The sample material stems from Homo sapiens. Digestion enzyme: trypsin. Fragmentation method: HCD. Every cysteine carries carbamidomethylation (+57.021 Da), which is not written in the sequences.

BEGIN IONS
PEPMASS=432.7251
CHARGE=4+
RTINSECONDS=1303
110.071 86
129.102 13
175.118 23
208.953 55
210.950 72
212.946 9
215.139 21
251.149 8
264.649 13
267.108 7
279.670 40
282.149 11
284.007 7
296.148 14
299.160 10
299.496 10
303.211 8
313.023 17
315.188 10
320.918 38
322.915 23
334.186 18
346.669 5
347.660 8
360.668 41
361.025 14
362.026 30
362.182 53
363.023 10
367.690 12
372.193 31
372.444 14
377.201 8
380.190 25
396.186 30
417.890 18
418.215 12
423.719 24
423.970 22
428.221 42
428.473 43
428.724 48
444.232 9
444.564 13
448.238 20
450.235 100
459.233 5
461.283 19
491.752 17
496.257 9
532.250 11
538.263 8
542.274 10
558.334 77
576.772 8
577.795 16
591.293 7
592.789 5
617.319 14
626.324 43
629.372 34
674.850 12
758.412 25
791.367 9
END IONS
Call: ELHPPATSHEAPGTKR
Confidence: 0.99
Modified residues: none
Intensity explained: 61%
Cleavages seen: 13 of 15
Observed mass: 1726.871 Da
Assigned peaks:
| m/z | ion |
|---|---|
| 110.071 | imm H |
| 175.118 | y1+ |
| 215.139 | a2+ |
| 251.149 | int. LH |
| 267.108 | int. HE |
| 279.670 | y5++ |
| 299.160 | y8+++ |
| 299.496 | y8+++ M+1 |
| 303.211 | y2+ |
| 315.188 | y6++ |
| 362.182 | b3-H2O+ |
| 372.193 | y14++++ |
| 372.444 | y14++++ M+1 |
| 380.190 | b3+ |
| 417.890 | y12+++ |
| 428.221 | prec-H2O++++ |
| 428.473 | prec-NH3++++ |
| 428.724 | prec-NH3++++ M+1 |
| 448.238 | y8++ |
| 450.235 | y13+++ |
| 459.233 | b4-H2O+ |
| 461.283 | y4+ |
| 491.752 | y9++ |
| 542.274 | y10++ |
| 558.334 | y5+ |
| 576.772 | b11-H2O++ |
| 577.795 | y11++ |
| 617.319 | y12-H2O++ |
| 626.324 | y12++ |
| 629.372 | y6+ |
| 674.850 | y13++ |
| 758.412 | y7+ |